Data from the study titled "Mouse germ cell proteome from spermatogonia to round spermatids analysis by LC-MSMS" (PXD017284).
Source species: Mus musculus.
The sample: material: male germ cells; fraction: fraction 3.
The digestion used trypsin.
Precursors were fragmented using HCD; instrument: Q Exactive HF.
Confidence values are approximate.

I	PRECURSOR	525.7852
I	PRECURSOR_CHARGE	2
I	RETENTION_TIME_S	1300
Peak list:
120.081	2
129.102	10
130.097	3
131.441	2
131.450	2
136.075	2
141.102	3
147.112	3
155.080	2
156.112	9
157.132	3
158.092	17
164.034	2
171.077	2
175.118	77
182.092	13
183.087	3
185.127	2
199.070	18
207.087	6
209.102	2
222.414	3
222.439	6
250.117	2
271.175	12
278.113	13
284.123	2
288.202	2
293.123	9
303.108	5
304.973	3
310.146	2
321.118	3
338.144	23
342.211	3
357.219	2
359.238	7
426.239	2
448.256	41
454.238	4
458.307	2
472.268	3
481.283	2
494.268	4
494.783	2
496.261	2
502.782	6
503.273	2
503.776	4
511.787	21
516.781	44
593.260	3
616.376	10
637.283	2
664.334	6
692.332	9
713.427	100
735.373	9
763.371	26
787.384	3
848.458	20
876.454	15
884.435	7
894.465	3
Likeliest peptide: RSFTEAAIR (highly likely)
Modified residues: none
Calculated mass: 1049.5618 Da
Error: -5.7 ppm
Share of listed intensity explained: 40%
Bonds covered: 4 of 8
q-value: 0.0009
Source protein: Afadin- and alpha-actinin-binding protein (Ssx2ip, Q8VC66)
Protein's organism: Mus musculus
Neutral mass: 1049.556 Da
Residues the ladder does not order: S2-A6
Peak annotations: y1 at 175.118 | y2 at 288.202 | y3 at 359.238 | y8 at 894.465 | b6 at 692.332 | b7 at 763.371 | b8 at 876.454 | y1-NH3 at 158.092 | y2-NH3 at 271.175 | y3-NH3 at 342.211 | a6 at 664.334 | a7 at 735.373 | a8 at 848.458 | precursor-H2O++ at 516.781 | imm F at 120.081